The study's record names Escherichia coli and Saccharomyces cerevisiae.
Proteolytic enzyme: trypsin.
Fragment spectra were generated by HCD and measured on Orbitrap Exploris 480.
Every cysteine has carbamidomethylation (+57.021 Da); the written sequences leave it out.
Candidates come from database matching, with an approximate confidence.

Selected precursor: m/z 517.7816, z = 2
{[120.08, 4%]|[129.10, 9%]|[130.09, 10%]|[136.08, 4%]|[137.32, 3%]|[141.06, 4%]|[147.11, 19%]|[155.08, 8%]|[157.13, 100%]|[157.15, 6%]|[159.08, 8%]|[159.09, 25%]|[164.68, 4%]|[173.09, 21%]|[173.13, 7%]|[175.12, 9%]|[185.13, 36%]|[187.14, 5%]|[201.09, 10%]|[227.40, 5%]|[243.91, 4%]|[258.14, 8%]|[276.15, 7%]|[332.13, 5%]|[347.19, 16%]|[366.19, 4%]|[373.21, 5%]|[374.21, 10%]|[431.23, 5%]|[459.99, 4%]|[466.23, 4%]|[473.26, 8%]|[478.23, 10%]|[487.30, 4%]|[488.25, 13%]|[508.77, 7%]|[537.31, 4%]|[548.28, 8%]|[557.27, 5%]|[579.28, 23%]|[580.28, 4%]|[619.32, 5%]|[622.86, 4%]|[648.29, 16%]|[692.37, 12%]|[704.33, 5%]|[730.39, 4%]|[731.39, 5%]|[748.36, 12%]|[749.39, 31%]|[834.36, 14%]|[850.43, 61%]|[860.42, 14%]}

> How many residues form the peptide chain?
It has 10 residues.

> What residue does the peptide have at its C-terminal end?
That is lysine (K).

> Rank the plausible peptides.
ALTGLTMAEK
ID confidence: 99%

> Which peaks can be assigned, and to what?
129.10 y1-H2O
130.09 y1-NH3
141.06 TG-H2O internal
147.11 y1
157.13 a2
159.08 TG internal
173.09 AE-CO internal
185.13 b2
201.09 AE internal
258.14 y2-H2O
276.15 y2
332.13 MAE internal
347.19 y3
366.19 y7-H2O 2+
373.21 TGLT internal
473.26 y9-H2O 2+
478.23 y4
508.77 parent-H2O 2+
579.28 y5
692.37 y6
749.39 y7
850.43 y8

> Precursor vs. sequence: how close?
Compared with the calculated m/z (517.7812), the error amounts to +0.8 ppm.

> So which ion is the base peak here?
m/z 157.13 = a2; the first 2 residues (AL), charge 1+, minus CO.

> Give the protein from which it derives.
ATP synthase subunit beta (atpD, P0ABB6, Escherichia coli), residues 221 to 230.

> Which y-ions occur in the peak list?
y1, y2, y3, y4, y5, y6, y7 and y8.